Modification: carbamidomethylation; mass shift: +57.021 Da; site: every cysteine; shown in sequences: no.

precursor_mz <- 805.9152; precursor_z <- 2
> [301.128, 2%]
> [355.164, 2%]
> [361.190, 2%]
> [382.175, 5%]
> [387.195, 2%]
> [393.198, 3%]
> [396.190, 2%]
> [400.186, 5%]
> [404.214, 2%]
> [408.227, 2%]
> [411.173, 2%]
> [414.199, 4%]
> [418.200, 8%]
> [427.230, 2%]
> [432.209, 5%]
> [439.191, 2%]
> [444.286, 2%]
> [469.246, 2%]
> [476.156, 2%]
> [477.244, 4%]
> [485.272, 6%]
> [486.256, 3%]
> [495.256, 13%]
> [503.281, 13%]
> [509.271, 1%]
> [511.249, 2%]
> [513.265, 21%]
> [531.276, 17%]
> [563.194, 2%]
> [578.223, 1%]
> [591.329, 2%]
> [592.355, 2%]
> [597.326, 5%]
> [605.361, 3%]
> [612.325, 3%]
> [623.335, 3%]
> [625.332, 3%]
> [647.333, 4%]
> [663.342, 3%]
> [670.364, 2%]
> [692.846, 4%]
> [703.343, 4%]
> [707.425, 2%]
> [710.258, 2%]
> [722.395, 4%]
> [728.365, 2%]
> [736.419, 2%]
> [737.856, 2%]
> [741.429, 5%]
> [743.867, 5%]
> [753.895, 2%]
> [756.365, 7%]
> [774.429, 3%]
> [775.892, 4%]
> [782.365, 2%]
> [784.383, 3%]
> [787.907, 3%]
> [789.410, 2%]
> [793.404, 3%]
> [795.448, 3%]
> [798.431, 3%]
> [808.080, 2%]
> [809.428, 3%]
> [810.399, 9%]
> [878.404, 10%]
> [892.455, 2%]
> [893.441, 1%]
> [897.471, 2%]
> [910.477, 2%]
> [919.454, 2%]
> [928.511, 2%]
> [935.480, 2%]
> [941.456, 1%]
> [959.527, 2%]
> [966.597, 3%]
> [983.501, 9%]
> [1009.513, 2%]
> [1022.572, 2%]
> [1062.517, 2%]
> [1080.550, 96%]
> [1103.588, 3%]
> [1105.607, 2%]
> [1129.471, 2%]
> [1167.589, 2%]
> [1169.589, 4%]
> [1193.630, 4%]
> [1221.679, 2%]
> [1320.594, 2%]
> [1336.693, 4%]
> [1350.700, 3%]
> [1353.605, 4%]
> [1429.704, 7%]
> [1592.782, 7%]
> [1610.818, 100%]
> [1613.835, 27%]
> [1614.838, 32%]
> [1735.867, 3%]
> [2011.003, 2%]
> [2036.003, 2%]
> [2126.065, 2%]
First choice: VGSSSLPSSSMFVLGR, 90%
Calculated mass: 1609.8134 Da; Organism: Mus musculus; Precursor neutral mass: 1609.816 Da
Labelled peaks:
ion	m/z
b5-H2O	400.186
b5	418.200
y4	444.286
a6	503.281
b6-H2O	513.265
b6	531.276
y11++	597.326
y6	722.395
y15++	756.365
b9-H2O	784.383
y7	809.428
y9	983.501
y10	1080.550
y11	1193.630
precursor	1610.818

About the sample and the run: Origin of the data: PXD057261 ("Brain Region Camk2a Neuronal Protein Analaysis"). Sampled organism(s): Mus musculus. Sample details: extract: BONCAT-labelled protein enrichment (DBCO beads). Peptides were generated by digestion with trypsin. What were the spectra measured on? timsTOF Pro.